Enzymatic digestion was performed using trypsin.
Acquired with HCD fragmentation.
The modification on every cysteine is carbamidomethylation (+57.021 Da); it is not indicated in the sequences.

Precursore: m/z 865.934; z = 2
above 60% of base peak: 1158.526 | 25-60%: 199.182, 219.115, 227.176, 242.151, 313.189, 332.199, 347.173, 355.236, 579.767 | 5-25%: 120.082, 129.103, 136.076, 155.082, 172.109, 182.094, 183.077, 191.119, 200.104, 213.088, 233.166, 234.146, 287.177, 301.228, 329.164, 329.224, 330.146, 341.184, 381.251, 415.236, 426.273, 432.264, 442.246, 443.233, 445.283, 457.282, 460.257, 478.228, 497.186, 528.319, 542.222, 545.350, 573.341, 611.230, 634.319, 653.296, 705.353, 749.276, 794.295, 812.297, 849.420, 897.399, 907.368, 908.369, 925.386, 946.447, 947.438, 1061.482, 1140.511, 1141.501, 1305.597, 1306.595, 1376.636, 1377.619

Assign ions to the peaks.
  234.146 y(2) +SK
  946.447 y(8)
  1061.482 y(9) +D
  1158.526 y(10) +P
  579.767 y(10)²⁺
  1305.597 y(11) +F
  653.296 y(11)²⁺
  1376.636 y(12) +A
  227.176 b(2) +IL
  355.236 b(3) +Q
  426.273 b(4) +A
  573.341 b(5) +F
  129.103 y(1)-H2O
  329.224 y(3)-H2O
  1140.511 y(10)-H2O
  1141.501 y(10)-NH3
  199.182 a(2)
  545.350 a(5)
  172.109 internal QA-CO
  191.119 internal AF-CO
  200.104 internal QA
  213.088 internal PD
  219.115 internal AF
  242.151 internal LQ
  313.189 internal LQA
  347.173 internal QAF
  460.257 internal LQAF
  497.186 internal PDM[+15.9949]H
  611.230 internal PDM[+15.9949]HN
  120.082 Imm-F
  1306.595 y(11) 13C

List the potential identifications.
#1 ILQAFPDM[+15.9949]HNSNISK: high

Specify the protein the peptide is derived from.
Transcription factor SOX-5 (SOX5, P35711), residues 574 to 588; the same sequence is also encoded elsewhere (other genes: 1).

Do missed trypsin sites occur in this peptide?
Missed cleavages: none.

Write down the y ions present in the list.
y2, y8, y9, y10, y11 and y12.

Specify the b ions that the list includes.
b2, b3, b4 and b5.